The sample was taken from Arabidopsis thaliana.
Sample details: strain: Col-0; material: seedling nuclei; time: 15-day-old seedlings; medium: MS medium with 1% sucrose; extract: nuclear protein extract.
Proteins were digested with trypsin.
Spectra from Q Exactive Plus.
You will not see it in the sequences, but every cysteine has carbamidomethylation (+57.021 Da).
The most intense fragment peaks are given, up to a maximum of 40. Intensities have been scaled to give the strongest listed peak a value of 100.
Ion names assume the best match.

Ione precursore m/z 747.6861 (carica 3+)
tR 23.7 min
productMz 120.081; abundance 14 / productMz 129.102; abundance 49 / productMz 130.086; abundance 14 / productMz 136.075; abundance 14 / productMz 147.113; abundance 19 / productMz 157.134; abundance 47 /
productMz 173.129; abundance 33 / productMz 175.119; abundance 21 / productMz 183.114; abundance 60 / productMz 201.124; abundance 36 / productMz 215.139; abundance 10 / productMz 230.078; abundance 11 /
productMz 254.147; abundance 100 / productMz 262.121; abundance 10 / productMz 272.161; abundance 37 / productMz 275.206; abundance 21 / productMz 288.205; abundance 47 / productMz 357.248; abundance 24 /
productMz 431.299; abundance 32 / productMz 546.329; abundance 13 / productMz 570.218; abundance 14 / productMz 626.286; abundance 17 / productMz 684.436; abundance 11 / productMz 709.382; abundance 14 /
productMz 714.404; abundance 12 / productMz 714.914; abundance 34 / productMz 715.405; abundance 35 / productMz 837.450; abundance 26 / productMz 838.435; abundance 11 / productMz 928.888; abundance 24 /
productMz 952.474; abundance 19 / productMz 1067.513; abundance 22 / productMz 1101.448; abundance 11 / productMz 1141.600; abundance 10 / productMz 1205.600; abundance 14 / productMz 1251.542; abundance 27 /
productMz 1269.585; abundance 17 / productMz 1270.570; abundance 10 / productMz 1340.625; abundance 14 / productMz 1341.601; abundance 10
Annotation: 147.113 = y1 +K, 275.206 = y2 +K, 431.299 = y4 +GV, 546.329 = y5 +D, 709.382 = y6 +Y, 837.450 = y8 +GA, 952.474 = y9 +D, 1067.513 = y10 +D, 1269.585 = y11 +W(ox), 1340.625 = y12 +A, 928.888 = y18^2+, 201.124 = b2 +LS, 272.161 = b3 +A, 129.102 = y1-18, 130.086 = y1-17, 357.248 = y3-17, 1251.542 = y11-18, 626.286 = y11-18^2+, 183.114 = b2-18, 254.147 = b3-18, 173.129 = a2, 230.078 = internal GGD, 136.075 = Y immonium
Peptide: LSAIGGDEGTAW(ox)DDGAYDGVKK
Posterior probability: 0.90
Modifications: oxidation on W12; Elemental formula: C96H145N25O37; Calculated monoisotopic mass: 2240.0233 Da; Share of listed intensity explained: 67%; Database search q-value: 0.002